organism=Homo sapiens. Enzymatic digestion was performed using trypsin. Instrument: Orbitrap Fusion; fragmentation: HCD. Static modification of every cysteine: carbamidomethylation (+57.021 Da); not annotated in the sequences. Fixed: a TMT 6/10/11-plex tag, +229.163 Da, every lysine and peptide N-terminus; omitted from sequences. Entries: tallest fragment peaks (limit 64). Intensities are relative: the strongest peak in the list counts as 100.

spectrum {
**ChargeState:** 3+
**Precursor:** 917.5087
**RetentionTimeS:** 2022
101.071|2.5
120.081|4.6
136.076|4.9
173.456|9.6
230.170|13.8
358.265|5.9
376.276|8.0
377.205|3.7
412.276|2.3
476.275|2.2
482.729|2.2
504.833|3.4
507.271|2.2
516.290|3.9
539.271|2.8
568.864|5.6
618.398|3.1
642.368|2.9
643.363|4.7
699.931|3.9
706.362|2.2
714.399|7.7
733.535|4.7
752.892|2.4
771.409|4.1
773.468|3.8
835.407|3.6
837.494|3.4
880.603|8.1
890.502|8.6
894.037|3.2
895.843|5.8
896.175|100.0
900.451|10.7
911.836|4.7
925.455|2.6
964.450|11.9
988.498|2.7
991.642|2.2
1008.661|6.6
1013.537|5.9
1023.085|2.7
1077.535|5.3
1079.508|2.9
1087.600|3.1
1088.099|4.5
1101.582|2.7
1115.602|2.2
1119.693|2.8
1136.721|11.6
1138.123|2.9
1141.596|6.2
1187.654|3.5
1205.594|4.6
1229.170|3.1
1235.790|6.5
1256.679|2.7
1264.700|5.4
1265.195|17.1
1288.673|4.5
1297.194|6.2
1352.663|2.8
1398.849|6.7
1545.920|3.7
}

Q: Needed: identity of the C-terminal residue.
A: K, lysine.

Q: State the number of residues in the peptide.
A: Peptide length = 16 residues.

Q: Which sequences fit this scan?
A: M(+15.99)VTEEEIQFYVQQFKK, almost certain

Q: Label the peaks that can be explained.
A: 376.276 -> y1+, 733.535 -> y2+, 880.603 -> y3+, 1008.661 -> y4+, 504.833 -> y4++, 1136.721 -> y5+, 568.864 -> y5++, 1235.790 -> y6+, 618.398 -> y6++, 1398.849 -> y7+, 699.931 -> y7++, 1545.920 -> y8+, 773.468 -> y8++, 837.494 -> y9++, 894.037 -> y10++, 1023.085 -> y12++, 1087.600 -> y13++, 1138.123 -> y14++, 1187.654 -> y15++, 377.205 -> b1+, 476.275 -> b2+, 706.362 -> b4+, 835.407 -> b5+, 964.450 -> b6+, 1077.535 -> b7+, 1205.594 -> b8+, 1352.663 -> b9+, 358.265 -> y1-H2O+, 991.642 -> y4-NH3+, 1119.693 -> y5-NH3+, 412.276 -> b2-CH4SO+, 642.368 -> b4-CH4SO+, 771.409 -> b5-CH4SO+, 900.451 -> b6-CH4SO+, 1013.537 -> b7-CH4SO+, 1141.596 -> b8-CH4SO+, 896.175 -> precursor-CH4SO+++, 911.836 -> precursor-NH3+++, 101.071 -> imm(Q), 120.081 -> imm(F), 136.076 -> imm(Y), 230.170 -> tag ion, 1088.099 -> y13++ iso1

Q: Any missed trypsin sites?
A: 1 missed: after K15.

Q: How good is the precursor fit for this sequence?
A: The calculated value is m/z 917.5063, and the resulting error is +2.7 ppm.

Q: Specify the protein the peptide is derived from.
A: Bifunctional epoxide hydrolase 2 (EPHX2, P34913), residues 441 to 456.